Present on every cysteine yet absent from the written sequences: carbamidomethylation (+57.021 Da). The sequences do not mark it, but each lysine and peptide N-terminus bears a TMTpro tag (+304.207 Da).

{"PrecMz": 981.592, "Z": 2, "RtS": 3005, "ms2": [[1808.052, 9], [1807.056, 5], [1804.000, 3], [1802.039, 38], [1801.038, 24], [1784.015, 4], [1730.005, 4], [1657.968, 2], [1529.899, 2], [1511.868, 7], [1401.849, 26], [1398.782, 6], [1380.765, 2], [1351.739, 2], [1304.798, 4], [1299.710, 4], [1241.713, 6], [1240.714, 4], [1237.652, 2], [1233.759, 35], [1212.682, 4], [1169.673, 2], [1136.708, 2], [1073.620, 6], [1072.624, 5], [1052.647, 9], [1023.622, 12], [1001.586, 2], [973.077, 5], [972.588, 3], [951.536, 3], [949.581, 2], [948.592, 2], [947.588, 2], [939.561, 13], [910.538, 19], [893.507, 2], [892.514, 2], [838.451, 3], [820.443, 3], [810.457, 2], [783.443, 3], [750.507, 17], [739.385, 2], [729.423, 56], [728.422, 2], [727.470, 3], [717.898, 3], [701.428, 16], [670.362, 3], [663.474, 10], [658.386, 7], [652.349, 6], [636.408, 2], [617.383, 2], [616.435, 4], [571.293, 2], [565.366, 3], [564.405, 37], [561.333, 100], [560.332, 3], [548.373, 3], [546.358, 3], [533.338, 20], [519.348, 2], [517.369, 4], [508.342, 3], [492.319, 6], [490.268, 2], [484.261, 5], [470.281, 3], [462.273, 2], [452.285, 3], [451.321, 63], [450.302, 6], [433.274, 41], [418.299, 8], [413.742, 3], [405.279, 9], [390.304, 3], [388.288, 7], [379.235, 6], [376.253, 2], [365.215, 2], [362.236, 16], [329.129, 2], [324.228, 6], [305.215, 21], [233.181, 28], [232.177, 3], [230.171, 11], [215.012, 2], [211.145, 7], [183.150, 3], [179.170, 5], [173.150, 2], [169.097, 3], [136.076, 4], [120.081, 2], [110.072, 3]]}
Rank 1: GAQPAPLLCSVLK
Conf.: 0.99
Runners-up: none
Chemical formula: C76[13C]14H154N18[15N]4O23S | Bond coverage: 12 of 12 | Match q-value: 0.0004 | From protein: Leucine-rich repeat-containing protein 41 (LRRC41, Q15345) | Protein positions: 599-611 | Precursor neutral mass: 1961.169 Da
Explained peaks: {"561.33": "b3", "451.32": "y1", "729.42": "b5", "433.27": "b2", "564.41": "y2", "1233.76": "y8", "1401.85": "y10", "305.22": "intact tag", "533.34": "a3", "910.54": "y5", "750.51": "y4", "362.24": "b1", "701.43": "y10²⁺", "939.56": "b7", "1023.62": "y6", "663.47": "y3", "1052.65": "b8", "405.28": "a2", "658.39": "b4", "211.15": "PL internal", "1511.87": "b12", "324.23": "PLL internal", "379.24": "PAPL internal", "492.32": "PAPLL internal", "652.35": "PAPLLC internal", "1398.78": "b11", "973.08": "precursor-NH3²⁺", "484.26": "PLLC internal", "1299.71": "b10", "1304.80": "y9", "1212.68": "b9", "670.36": "PLLCSV internal", "169.10": "PA internal", "972.59": "precursor-H2O²⁺", "183.15": "PL-CO internal", "893.51": "y5-NH3", "1529.90": "y11", "1136.71": "y7", "617.38": "y8²⁺", "1380.77": "b11-H2O", "571.29": "PLLCS internal"}

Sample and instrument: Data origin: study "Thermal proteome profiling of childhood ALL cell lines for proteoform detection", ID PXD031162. Sample source (organism): Homo sapiens. The sample: material: cells; health: childhood B cell precursor acute lymphoblastic leukemia; extract: soluble protein after heat treatment; fraction: 56. Digested with trypsin. The fragmentation method was HCD, and the measurements were made on Q Exactive HF.